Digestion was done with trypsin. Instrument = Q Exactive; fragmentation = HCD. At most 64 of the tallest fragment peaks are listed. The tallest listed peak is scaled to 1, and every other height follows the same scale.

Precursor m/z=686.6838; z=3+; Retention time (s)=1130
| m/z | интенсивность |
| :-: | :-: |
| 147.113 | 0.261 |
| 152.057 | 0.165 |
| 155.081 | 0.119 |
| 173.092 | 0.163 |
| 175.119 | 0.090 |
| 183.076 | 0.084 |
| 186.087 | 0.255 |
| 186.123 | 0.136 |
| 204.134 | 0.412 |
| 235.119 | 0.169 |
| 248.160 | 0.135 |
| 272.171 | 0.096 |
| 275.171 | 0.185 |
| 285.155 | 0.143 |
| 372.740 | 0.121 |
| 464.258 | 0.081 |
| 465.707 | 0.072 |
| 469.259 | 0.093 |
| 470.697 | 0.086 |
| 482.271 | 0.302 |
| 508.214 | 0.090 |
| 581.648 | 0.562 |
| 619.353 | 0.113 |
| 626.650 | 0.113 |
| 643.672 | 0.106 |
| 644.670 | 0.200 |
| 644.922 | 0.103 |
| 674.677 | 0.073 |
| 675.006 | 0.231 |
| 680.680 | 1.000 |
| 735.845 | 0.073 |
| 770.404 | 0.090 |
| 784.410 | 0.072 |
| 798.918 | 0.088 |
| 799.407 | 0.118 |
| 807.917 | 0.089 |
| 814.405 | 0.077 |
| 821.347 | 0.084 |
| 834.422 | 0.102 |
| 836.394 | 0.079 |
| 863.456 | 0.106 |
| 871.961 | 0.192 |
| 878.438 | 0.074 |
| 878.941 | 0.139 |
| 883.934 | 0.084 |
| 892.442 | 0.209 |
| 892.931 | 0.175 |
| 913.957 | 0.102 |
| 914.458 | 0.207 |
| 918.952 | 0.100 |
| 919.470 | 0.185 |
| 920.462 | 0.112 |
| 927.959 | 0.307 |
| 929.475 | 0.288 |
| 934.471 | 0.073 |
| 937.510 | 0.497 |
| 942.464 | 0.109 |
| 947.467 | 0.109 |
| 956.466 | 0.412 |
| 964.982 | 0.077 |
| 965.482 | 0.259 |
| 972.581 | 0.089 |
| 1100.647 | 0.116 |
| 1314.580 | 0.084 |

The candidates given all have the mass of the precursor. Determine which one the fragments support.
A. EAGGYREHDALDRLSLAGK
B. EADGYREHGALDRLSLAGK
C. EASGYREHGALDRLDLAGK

B - EADGYREHGALDRLSLAGK.

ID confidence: 0.99
Ion assignments: 147.11 y(1) | 204.13 y(2) | 275.17 y(3) | 372.74 y(7)(2+) | 972.58 y(9) | 1100.65 y(11) | 619.35 y(12)(2+) | 871.96 y(16)(2+) | 581.65 y(16)(3+) | 929.48 y(17)(2+) | 643.67 y(18)(3+) | 821.35 b(7) | 508.21 b(9)(2+) | 1314.58 b(12) | 735.85 b(13)(2+) | 892.44 b(16)(2+) | 927.96 b(17)(2+) | 956.47 b(18)(2+) | 186.12 y(2)-H2O | 863.46 y(16)-NH3(2+) | 920.46 y(17)-H2O(2+) | 183.08 b(2)-H2O | 470.70 b(8)-H2O(2+) | 883.93 b(16)-NH3(2+) | 918.95 b(17)-H2O(2+) | 947.47 b(18)-H2O(2+) | 173.09 a(2) | 680.68 precursor-H2O(3+)